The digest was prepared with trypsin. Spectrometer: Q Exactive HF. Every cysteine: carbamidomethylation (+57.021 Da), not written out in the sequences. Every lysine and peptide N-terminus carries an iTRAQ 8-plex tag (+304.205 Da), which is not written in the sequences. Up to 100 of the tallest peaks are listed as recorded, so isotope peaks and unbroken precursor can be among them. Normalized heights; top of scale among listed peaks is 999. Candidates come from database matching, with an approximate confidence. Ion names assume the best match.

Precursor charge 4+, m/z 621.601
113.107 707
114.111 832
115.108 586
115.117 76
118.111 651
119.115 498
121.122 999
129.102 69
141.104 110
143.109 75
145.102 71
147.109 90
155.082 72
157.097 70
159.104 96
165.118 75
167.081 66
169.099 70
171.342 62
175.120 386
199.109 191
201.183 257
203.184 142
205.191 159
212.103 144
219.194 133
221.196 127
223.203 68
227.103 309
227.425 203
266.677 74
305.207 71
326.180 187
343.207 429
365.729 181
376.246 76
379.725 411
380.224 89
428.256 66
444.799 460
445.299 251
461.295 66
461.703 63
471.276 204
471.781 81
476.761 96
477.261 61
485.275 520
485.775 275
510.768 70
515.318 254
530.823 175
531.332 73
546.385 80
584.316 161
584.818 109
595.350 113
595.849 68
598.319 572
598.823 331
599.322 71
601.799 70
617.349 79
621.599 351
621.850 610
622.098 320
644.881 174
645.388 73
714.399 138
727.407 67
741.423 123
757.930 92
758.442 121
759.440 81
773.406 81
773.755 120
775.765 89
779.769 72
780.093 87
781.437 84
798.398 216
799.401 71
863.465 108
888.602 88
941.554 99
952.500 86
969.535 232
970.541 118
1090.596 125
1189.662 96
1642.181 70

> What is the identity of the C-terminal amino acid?
That is arginine (R).

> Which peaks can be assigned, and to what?
mz,ion
175.120,y1
343.207,y3
888.602,y5
444.799,y5^2
530.823,y7^2
1189.662,y8
595.350,y8^2
644.881,y9^2
757.930,y11^2
863.465,y13^2
376.246,b1
266.677,b2^2
758.442,b4
379.725,b4^2
428.256,b5^2
969.535,b6
485.275,b6^2
598.319,b8^2
798.398,b12^2
714.399,b14^3
326.180,y3-NH3
515.318,b2-NH3
741.423,b4-NH3
952.500,b6-NH3
476.761,b6-NH3^2
617.349,parent-NH3^4
621.599,parent^4
199.109,int PE-CO
212.103,int PN
227.103,int PE
113.107,reporter ion
114.111,reporter ion
115.108,reporter ion
115.117,reporter ion
118.111,reporter ion
119.115,reporter ion
121.122,reporter ion
380.224,b4^2 iso1
445.299,y5^2 iso1
477.261,b6-NH3^2 iso1
485.775,b6^2 iso1
595.849,y8^2 iso1
598.823,b8^2 iso1
599.322,b8^2 iso2
621.850,parent^4 iso1
622.098,parent^4 iso2
645.388,y9^2 iso1
759.440,b4 iso1
970.541,b6 iso1

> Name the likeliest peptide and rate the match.
ARPEPNPEVEGDLKPAR
Match confidence: 0.99

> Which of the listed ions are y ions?
y1, y3, y5, y7, y8, y9, y11 and y13.

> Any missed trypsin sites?
Zero missed sites.

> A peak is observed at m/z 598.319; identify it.
m/z 598.319 is assigned as b8^2, that is, the first 8 residues (ARPEPNPE), charge 2+.